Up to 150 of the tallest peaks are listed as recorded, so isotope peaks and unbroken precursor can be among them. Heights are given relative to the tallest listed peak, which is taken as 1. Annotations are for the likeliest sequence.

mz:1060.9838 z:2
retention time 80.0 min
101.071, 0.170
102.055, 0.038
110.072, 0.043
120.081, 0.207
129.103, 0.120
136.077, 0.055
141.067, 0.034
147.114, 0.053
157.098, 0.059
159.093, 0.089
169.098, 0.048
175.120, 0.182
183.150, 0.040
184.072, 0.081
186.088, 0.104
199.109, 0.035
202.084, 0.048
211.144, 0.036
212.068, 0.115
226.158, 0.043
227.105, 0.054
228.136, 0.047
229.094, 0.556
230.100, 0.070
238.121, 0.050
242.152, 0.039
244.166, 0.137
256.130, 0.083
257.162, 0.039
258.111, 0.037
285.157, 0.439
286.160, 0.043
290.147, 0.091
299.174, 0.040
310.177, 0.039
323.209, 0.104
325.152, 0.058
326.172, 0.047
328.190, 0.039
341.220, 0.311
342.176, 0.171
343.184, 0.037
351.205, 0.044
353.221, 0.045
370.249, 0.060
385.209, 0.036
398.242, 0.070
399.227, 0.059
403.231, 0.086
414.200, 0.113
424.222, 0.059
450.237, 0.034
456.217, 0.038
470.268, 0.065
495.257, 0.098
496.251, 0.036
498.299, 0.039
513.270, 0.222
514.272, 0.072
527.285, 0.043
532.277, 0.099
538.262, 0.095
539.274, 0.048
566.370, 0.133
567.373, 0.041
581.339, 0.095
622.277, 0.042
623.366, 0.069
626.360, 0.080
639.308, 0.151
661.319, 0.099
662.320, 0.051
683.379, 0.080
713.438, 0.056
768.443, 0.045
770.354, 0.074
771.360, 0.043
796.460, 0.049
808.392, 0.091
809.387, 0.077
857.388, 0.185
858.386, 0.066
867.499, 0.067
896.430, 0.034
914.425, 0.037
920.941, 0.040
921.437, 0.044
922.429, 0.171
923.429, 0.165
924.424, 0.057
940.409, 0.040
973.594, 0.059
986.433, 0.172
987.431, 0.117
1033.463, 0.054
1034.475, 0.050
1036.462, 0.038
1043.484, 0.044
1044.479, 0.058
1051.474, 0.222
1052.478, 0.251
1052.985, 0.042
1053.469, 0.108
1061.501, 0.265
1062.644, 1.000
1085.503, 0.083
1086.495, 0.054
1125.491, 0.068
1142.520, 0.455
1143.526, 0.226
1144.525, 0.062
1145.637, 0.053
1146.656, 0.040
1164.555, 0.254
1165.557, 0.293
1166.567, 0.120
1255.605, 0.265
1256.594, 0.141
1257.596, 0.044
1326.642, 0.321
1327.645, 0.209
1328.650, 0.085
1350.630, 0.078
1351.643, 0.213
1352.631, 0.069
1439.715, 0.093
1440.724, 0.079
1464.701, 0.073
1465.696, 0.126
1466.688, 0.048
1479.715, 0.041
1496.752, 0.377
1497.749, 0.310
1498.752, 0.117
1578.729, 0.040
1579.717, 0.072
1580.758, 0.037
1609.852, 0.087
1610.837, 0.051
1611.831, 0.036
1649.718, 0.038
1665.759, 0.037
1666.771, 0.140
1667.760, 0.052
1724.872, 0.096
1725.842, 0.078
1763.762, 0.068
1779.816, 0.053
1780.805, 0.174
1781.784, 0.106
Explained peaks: 102.06 = immonium E | 120.08 = immonium F | 159.09 = immonium W | 175.12 = y1 | 212.07 = b2-NH3 | 229.09 = b2 | 230.10 = b2 iso1 | 290.15 = y2 | 325.15 = b3-NH3 | 342.18 = b3 | 403.23 = y3 | 456.22 = b4 | 532.28 = y4 | 661.32 = y5 | 662.32 = y5 iso1 | 808.39 = y6 | 922.43 = y7 | 923.43 = y7 iso1 | 924.42 = y7 iso2 | 1033.46 = y8-H2O | 1034.48 = y8-H2O iso1 | 1051.47 = y8 | 1052.48 = precursor-NH3 2+ | 1052.99 = precursor-NH3 2+ iso1 | 1164.56 = y9 | 1165.56 = y9 iso1 | 1166.57 = y9 iso2 | 1350.63 = y10 | 1464.70 = y11 | 1465.70 = y11 iso1 | 1466.69 = y11 iso2 | 1578.73 = y12 | 1665.76 = y13 | 1779.82 = y14
Candidate: NNINSNNWLENFEELDR 99%
Elemental formula: C90H133N27O33; Monoisotopic mass: 2119.9559 Da; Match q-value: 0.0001; Protein match: Altered inheritance of mitochondria protein 23, mitochondrial (AIM23, P47015); Location: 252-268; Species: Saccharomyces cerevisiae

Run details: The analysed material came from Saccharomyces cerevisiae. Conditions of this sample: material: mitochondria; method: Orbitrap Exploris 480, DDA positive mode. Enzyme: trypsin.